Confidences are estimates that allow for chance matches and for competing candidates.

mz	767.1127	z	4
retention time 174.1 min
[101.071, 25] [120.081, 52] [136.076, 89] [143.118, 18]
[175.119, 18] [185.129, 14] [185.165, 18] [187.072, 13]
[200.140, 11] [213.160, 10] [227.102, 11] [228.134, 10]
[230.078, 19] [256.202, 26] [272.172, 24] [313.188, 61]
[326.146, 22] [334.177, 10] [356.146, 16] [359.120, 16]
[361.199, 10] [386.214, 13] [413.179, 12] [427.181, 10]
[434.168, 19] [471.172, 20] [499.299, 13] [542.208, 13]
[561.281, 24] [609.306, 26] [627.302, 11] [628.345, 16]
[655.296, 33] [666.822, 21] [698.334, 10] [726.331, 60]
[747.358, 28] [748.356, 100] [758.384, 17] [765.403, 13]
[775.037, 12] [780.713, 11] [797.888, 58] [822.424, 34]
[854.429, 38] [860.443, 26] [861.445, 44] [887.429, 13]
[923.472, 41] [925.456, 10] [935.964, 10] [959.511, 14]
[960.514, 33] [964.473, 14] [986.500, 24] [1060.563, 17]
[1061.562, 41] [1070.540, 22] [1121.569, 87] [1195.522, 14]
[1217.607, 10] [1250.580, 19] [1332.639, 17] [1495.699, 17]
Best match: APEEDLAPGGNSGYLVYDFFTGHELNPR
Estimated confidence: very strong, 99%
Other possibilities: none close
Mods: none; Elemental formula: C138H197N35O45; Calculated mass: 3064.4203 Da; Intensity explained: 61%; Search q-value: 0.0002; From protein: Delta(14)-sterol reductase LBR (LBR, P23913); Neutral mass: 3064.422 Da
Fragment assignments:
120.081	imm(F)
136.076	imm(Y)
175.119	y1+
185.129	int LA
185.165	int LV-CO
200.140	int LN-CO
213.160	int LV
227.102	int PE
228.134	int LN
272.172	y2+
326.146	int PGGN
334.177	int GYL
356.146	int PEE
386.214	y3+
413.179	int PGGNS
427.181	b4+
471.172	int PEED
499.299	y4+
542.208	b5+
609.306	y10++
627.302	a6+
628.345	y5+
655.296	b6+
666.822	y11++
698.334	a7+
726.331	b7+
748.356	y12++
765.403	y6+
780.713	y21+++
797.888	y13++
822.424	y7+
854.429	y14++
923.472	y8+
935.964	y15++
964.473	y16++
1070.540	y9+
1195.522	b13+
1217.607	y10+
1332.639	y11+
1495.699	y12+
Likely also present: ADGDLTVLWAEWR (2+, m/z 766.38): b2+ 187.072, b4+ 359.120, y2+ 361.199, y4+ 561.281, y5+ 747.358, y6+ 860.443, y7+ 959.511, y8+ 1060.563

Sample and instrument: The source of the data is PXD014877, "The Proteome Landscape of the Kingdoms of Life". Recorded for this sample: organism: Gallus gallus; fraction: high-pH fraction 7. Digestion of the proteins employed trypsin. Measured on Q Exactive (HCD).